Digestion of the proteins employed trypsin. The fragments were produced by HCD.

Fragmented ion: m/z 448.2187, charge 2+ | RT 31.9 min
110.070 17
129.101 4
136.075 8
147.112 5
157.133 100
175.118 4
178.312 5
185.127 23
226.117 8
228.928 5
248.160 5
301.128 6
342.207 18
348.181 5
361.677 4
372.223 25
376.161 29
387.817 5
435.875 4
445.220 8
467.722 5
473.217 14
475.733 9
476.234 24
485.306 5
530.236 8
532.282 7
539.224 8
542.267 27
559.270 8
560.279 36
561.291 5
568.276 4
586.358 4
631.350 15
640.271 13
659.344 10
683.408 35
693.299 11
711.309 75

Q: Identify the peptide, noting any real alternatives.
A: AIATYHGY
Confidence in the match: 98%

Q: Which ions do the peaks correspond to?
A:
376.161 → y3
539.224 → y4
640.271 → y5
711.309 → y6
185.127 → b2
693.299 → y6-H2O
157.133 → a2
301.128 → int YH
473.217 → int ATYH
110.070 → imm(H)
136.075 → imm(Y)